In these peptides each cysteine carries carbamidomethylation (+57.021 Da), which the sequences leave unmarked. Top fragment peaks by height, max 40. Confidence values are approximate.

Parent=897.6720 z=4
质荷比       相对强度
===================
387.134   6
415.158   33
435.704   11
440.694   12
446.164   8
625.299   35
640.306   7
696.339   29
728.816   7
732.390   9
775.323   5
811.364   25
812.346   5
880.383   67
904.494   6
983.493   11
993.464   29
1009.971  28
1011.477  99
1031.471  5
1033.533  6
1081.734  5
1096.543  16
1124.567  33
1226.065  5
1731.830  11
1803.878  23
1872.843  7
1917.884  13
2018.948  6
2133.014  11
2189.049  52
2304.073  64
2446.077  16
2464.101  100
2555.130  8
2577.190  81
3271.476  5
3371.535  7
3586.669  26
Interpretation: M[Oxidation]GE[Dehydrated]VPLADSILCDGLTDAFHNYHMGITAENVAK
Posterior probability: 35%
Neutral mass: 3586.659 Da
What each peak is:
mz,ion
2464.101,y(22)
1011.477,b(10)
2577.190,y(23)
880.383,b(9)-H2O
2304.073,y(21)
2189.049,y(20)
625.299,b(6)
1124.567,b(11)
696.339,b(7)
993.464,b(10)-H2O
1009.971,y(18) 2+
811.364,b(8)
2446.077,y(22)-H2O
1917.884,y(17)
983.493,a(10)
1731.830,y(15)
732.390,y(7)
2555.130,b(23)
1033.533,y(10)
2018.948,y(18)
3271.476,b(30)

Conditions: The sample comes from Mus musculus. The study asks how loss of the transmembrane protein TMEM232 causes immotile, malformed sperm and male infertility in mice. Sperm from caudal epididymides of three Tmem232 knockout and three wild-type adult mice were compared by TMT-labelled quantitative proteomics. Sample conditions: material: sperm from caudal epididymis; time: 8 weeks old; multiplexed genotypes: Tmem232 knockout and wild type. Protease used: trypsin. What were the spectra measured on? timsTOF Pro. These are deconvoluted peaks, so an ion of higher charge, the precursor included, can appear at its 1+ m/z.